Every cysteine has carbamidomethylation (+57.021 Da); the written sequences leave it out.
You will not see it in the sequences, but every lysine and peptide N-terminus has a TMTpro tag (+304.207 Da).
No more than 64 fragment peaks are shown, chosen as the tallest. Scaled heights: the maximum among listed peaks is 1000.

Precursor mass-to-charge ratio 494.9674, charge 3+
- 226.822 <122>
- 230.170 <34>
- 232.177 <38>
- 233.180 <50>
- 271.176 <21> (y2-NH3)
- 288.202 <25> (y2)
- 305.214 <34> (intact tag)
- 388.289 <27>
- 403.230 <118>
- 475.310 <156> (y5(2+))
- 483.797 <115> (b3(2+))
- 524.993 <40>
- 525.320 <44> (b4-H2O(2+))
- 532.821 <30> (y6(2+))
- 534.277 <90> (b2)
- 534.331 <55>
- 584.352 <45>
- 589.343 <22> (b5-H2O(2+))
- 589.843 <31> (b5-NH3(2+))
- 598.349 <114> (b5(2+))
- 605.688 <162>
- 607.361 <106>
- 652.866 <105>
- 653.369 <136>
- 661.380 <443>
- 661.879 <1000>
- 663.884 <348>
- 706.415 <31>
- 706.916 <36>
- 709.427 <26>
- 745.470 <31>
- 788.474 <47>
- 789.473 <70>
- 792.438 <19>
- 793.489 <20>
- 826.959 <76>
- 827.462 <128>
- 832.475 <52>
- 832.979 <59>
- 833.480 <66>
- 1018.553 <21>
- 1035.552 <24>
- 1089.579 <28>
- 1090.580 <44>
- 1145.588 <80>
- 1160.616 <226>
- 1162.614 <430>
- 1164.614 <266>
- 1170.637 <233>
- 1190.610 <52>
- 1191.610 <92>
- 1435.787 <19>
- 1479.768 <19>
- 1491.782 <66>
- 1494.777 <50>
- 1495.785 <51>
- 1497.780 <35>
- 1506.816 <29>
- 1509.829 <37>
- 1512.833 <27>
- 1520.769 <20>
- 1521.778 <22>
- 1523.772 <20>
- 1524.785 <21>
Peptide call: NDKTQLR
Certainty: 90%
Modifications: only the fixed ones; Chemical formula: C51[13C]14H113N15[15N]4O19; Monoisotopic mass: 1481.8811 Da; Precursor mass error: -0.5 ppm; Explained intensity: 11%; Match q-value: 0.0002; Stretches of unproven order: T4-Q5, L6-R7

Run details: The digest was prepared with trypsin. Instrument = Orbitrap Fusion Lumos.